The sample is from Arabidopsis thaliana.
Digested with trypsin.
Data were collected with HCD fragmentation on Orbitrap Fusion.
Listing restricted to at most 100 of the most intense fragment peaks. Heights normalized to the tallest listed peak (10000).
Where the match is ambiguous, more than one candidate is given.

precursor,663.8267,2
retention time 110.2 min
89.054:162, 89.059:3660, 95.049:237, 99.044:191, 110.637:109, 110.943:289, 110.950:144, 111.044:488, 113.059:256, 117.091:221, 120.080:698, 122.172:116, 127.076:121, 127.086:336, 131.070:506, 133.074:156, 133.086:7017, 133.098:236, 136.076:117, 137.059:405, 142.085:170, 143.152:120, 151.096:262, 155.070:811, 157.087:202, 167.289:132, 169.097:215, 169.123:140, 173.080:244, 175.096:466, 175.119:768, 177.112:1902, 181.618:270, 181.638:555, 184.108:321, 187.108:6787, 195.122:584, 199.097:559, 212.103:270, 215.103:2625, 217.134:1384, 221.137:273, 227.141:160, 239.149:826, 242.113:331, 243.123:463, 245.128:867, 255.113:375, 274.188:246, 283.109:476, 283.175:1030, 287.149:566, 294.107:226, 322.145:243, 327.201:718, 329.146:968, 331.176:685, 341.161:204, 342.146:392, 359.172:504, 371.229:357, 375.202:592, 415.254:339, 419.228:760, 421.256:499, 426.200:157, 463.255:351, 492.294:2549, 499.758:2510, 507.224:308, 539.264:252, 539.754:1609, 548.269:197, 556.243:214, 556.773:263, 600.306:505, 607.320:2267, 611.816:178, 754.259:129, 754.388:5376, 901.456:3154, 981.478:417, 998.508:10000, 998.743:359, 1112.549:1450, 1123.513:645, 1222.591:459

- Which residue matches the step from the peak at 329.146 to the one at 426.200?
  The difference is 97.054, which corresponds to proline (P), residue mass 97.053.

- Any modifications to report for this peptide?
  No reportable modification.

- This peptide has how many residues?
  Residue count: 11.

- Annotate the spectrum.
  [(175.119, "y1 +R"), (274.188, "y2 +V"), (421.256, "y3 +F"), (492.294, "y4 +A"), (607.320, "y5 +D"), (754.388, "y6 +F"), (901.456, "y7 +F"), (998.508, "y8 +P"), (499.758, "y8²⁺"), (1112.549, "y9 +N"), (215.103, "b2 +DV"), (329.146, "b3 +N"), (426.200, "b4 +P"), (981.478, "y8-NH3"), (548.269, "y9-NH3²⁺"), (556.243, "b5-NH3"), (187.108, "a2"), (184.108, "NP-CO internal"), (212.103, "NP internal"), (217.134, "PF-CO internal"), (245.128, "PF internal"), (359.172, "NPF internal"), (507.224, "PFFD internal"), (120.080, "imm F")]

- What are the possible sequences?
  DVNPFFDAFVR (99%)